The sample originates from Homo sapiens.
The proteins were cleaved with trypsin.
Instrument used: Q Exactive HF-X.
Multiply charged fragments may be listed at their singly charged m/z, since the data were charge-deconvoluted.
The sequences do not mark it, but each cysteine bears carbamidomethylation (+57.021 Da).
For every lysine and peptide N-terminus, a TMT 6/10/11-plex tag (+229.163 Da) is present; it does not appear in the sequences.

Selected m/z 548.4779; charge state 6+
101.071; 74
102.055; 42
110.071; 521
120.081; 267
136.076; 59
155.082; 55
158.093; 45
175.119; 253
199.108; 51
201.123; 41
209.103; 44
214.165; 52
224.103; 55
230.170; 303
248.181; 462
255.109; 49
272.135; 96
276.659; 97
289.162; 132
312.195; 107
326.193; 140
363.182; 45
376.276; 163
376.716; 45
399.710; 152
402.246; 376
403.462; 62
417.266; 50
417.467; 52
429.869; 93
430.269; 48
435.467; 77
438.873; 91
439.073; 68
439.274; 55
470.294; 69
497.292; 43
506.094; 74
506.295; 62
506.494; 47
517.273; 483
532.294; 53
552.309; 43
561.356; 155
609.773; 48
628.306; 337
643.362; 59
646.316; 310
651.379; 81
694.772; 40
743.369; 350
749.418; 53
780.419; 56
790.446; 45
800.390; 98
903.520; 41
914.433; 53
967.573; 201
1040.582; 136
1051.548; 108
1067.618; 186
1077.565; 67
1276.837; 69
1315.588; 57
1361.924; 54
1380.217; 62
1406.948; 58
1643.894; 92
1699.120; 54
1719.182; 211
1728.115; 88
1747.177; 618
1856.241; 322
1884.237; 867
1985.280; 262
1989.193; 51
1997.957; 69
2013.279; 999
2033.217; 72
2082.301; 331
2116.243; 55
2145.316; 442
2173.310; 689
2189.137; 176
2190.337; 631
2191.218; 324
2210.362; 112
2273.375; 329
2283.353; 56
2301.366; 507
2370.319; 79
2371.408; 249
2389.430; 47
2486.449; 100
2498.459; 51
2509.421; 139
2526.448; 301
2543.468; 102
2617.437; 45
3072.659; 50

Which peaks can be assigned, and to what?
immonium Q at 101.071, immonium E at 102.055, immonium H at 110.071, immonium F at 120.081, int(GP) at 155.082, y1-NH3 at 158.093, y1 at 175.119, intact tag at 230.170, y2-NH3 at 272.135, y2 at 289.162, y6-H2O(2+) at 363.182, y3 at 402.246, y4 at 517.273, y5-H2O at 628.306, y5 at 646.316, y6 at 743.369, y7 at 800.390, y8 at 914.433, b5 at 1276.837, a7 at 1719.182, b7 at 1747.177, a8 at 1856.241, b8 at 1884.237, a9 at 1985.280, b9 at 2013.279, a10 at 2145.316, b10 at 2173.310, a11 at 2273.375, b11-H2O at 2283.353, b11 at 2301.366, b13 at 2486.449, b14-NH3 at 2526.448, b14 at 2543.468

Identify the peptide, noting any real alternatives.
1. KKFQGIKHECQANGPEDLNR	99%

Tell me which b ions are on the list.
b5, b7, b8, b9, b10, b11, b13 and b14.